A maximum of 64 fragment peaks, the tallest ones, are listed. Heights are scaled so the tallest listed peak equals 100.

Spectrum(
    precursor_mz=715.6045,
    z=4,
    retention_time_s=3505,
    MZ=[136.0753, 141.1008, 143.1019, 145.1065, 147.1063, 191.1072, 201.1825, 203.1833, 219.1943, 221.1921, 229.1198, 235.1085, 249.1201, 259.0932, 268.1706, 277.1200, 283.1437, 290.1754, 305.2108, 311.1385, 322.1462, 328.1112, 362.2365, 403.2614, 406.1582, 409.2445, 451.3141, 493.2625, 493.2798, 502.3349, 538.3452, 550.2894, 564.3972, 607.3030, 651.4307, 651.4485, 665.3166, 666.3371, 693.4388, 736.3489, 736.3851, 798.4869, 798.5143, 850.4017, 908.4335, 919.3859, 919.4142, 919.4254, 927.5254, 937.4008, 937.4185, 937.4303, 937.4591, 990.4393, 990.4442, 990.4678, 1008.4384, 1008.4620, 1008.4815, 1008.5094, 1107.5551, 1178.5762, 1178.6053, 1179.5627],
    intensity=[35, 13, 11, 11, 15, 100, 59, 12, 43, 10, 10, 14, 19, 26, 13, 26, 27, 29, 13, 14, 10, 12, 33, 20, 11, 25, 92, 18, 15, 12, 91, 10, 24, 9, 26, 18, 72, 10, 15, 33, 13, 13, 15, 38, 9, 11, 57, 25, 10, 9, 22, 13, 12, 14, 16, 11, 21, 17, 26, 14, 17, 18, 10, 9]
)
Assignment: (+304.21)-GMGDANSAVAYFEESVEFLSK(+304.21)
Confidence: 99%
Formula: C113[13C]14H195N29[15N]2O41S
Theoretical neutral mass: 2858.4258 Da
Explained intensity: 40%
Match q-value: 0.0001
Measured neutral mass: 2858.389 Da
Interpreted peaks: 136.0753 imm Y, 305.2108 cleaved tag, 362.2365 b1, 406.1582 int(FEE), 451.3141 y1, 493.2798 b2, 538.3452 y2, 550.2894 b3, 651.4307 y3, 665.3166 b4, 736.3489 b5, 798.5143 y4, 850.4017 b6, 919.4254 b7-H2O, 937.4303 b7, 990.4678 b8-H2O, 1008.4815 b8, 1107.5551 b9, 1178.5762 b10

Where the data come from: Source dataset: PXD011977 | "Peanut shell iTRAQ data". Sample organism: Arachis hypogaea. The sample: run type: fraction series; material: shell; extract: high-pH reversed-phase peptide fraction; itraq channels: mixed treatment conditions. Digestion of the proteins employed trypsin. Run on TripleTOF 5600.